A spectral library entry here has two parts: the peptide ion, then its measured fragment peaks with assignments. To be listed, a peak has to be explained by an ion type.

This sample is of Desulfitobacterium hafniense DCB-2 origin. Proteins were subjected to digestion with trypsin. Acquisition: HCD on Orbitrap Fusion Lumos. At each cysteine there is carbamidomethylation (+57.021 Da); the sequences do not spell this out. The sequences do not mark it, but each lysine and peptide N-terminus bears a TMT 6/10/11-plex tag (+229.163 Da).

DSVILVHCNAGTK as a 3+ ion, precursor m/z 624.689
(110.0722,58) Imm-H
(133.0442,3) Imm-C(cam)
(209.1414,2) internal VH-CO
(230.1721,20) tag ion
(237.1366,5) internal VH
(270.1042,3) internal HC-CO
(275.0832,5) internal CN
(298.0994,10) internal HC
(345.2003,7) b1+
(346.1210,3) internal CNA
(376.2794,16) y1+
(404.2380,3) a2+
(412.1434,3) internal HCN
(432.2333,17) b2+
(477.3280,11) y2+
(483.1812,2) internal HCNA
(497.3050,6) b7++
(500.2534,2) y7-NH3++
(503.3075,15) a3+
(508.7656,9) y7++
(513.2918,3) b3-H2O+
(516.3394,2) y3-H2O+
(531.3027,60) b3+
(534.3499,35) y3+
(577.3209,3) b8++
(605.3876,25) y4+
(616.3922,8) a4+
(634.3429,3) b9++
(634.8434,3) b9++ isotope
(644.3875,100) b4+
(702.4052,6) y5-NH3+
(719.4312,29) y5+
(729.4773,7) a5+
(757.4722,95) b5+
(828.5463,4) a6+
(856.5414,45) b6+
(861.4520,2) y6-H2O+
(862.4380,6) y6-NH3+
(879.4631,34) y6+
(1016.5231,9) y7+
(1115.5917,2) y8+
Match probability: 99%

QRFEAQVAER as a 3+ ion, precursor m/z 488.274
(101.0716,7) Imm-Q
(102.0556,15) Imm-E
(112.0877,10) Imm-R-NH3
(120.0816,33) Imm-F
(158.0934,19) y1-NH3+
(173.0932,6) internal EA-CO
(175.1201,100) y1+
(200.1042,10) internal AQ
(201.0882,10) internal EA
(230.1716,14) tag ion
(257.6704,18) b2++
(277.1200,7) internal FE
(287.1368,10) y2-NH3+
(304.1635,8) y2+
(358.1743,11) y3-NH3+
(358.2311,16) b1+
(375.2010,36) y3+
(395.7267,20) b4++
(431.2456,13) b5++
(474.2698,40) y4+
(495.2752,80) b6++
(497.3067,50) b2-NH3+
(544.8105,31) b7++
(580.3282,19) b8++
(585.3025,18) y5-NH3+
(602.3289,23) y5+
(644.3756,26) b3-NH3+
(644.8483,6) b9++
(673.3663,46) y6+
(773.4183,30) b4-NH3+
(784.3977,6) y7-H2O+
(802.4092,15) y7+
(844.4556,13) b5-NH3+
(861.4829,8) b5+
(949.4777,21) y8+
(972.5141,10) b6-NH3+
(989.5413,20) b6+
(1088.5522,8) y9-NH3+
Match probability: 99%

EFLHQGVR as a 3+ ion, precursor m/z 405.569
(101.0718,3) Imm-Q
(110.0721,92) Imm-H
(112.0878,3) Imm-R-NH3
(120.0817,15) Imm-F
(157.0984,2) internal GV
(158.0936,17) y1-NH3+
(175.1203,30) y1+
(186.0887,4) internal QG
(230.1719,17) tag ion
(251.1522,2) internal LH
(257.1628,5) y2-NH3+
(266.1268,6) internal HQ
(274.1895,3) y2+
(285.1579,5) internal QGV
(298.6691,7) y5++
(314.1847,5) y3-NH3+
(331.2114,22) y3+
(331.2222,9) a1+
(359.2158,85) b1+
(378.7187,2) b4++
(422.2178,2) internal HQGV
(441.2601,10) y4-H2O+
(442.2440,21) y4-NH3+
(459.2707,46) y4+
(478.2902,38) a2+
(506.2852,100) b2+
(579.3038,3) y5-NH3+
(591.3748,22) a3+
(596.3304,19) y5+
(619.3698,42) b3+
(709.4149,3) y6+
(728.4344,2) a4+
(756.4293,2) b4+
(856.4839,2) y7+
Match probability: 99%

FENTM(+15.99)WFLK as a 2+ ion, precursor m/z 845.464
(120.0814,4) Imm-F
(159.0925,8) Imm-W
(230.1714,100) tag ion
(349.2456,26) a1+
(376.2779,45) y1+
(377.2408,26) b1+
(478.2888,17) a2+
(489.3627,25) y2+
(506.2841,30) b2+
(592.3323,10) a3+
(620.3275,22) b3+
(636.4315,23) y3+
(693.3802,18) a4+
(721.3753,25) b4+
(804.4127,23) b5-CH4SO+
(813.4617,4) precursor-CH4SO++
(822.5118,13) y4+
(868.4105,5) b5+
(905.5482,8) y5-CH4SO+
(990.4922,15) b6-CH4SO+
(991.4942,18) b6-CH4SO+ isotope
(1006.5984,4) y6-CH4SO+
(1120.6394,4) y7-CH4SO+
(1137.5634,8) b7-CH4SO+
Match probability: 99%

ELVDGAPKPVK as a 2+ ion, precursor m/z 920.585
(230.1714,100) tag ion
(331.2200,26) a1+
(359.2152,66) b1+
(376.2784,36) y1+
(427.3259,8) internal PK-CO
(444.3050,17) a2+
(455.3211,17) internal PK
(472.3002,50) b2+
(475.3474,4) y2+
(513.8610,19) y5++
(543.3744,8) a3+
(571.3694,20) b3+
(572.4009,92) y3+
(577.8908,12) y7++
(583.3807,18) internal GAPK
(634.8890,12) b8++
(651.4438,9) internal PKPV
(686.3969,66) b4+
(743.4188,38) b5+
(786.4612,25) a6+
(814.4562,37) b6+
(911.5093,3) b7+
(911.5795,3) precursor-H2O++
(929.6616,10) y4+
(1026.7148,52) y5+
(1097.7526,6) y6+
(1154.7743,26) y7+
(1240.7750,8) a8+
(1268.7703,12) b8+
(1269.7983,11) y8+
(1368.8705,5) y9+
(1481.9530,4) y10+
Match probability: 99%